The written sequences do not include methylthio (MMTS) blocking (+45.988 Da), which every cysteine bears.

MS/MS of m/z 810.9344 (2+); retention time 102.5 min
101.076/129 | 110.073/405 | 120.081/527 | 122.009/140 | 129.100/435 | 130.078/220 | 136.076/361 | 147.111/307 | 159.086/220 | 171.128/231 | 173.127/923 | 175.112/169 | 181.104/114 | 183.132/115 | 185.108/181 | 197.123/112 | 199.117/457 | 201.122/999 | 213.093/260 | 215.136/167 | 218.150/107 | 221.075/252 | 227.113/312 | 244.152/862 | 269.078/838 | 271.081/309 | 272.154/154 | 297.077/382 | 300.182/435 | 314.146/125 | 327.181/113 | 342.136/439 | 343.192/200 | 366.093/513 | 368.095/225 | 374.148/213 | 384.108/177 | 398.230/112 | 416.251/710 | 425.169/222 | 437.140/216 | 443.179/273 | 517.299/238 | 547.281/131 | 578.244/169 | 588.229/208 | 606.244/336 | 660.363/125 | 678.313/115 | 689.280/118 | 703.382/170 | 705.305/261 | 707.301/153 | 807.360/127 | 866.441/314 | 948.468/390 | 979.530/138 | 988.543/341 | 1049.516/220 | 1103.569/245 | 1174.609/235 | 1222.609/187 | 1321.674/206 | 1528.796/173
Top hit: TVVVNEIYWTPTAK, confident, 99%
Molecular formula: C76H117N17O22
Precursor error: -1.0 ppm
Share of listed intensity explained: 26%
Bonds covered: 10 of 13
Annotated peaks: y1 at 147.111; y2 at 218.150; y4 at 416.251; y5 at 517.299; y6 at 703.382; y7 at 866.441; y8 at 979.530; y10 at 1222.609; y11 at 1321.674; b2 at 201.122; a2 at 173.127; immonium Y at 136.076

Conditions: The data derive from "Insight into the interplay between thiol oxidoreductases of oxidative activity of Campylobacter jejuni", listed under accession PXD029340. The sample originates from Campylobacter jejuni subsp. jejuni 81116. Sample details: strain: 81116; genome: CP000814; material: cells; extract: periplasmic proteins (osmotic shock, TCA precipitation); medium: BHI with 5% fetal bovine serum; time: 16-18 h; setting: microaerobic, 37 °C. The protein sample was treated with trypsin for digestion. Measured on Q Exactive.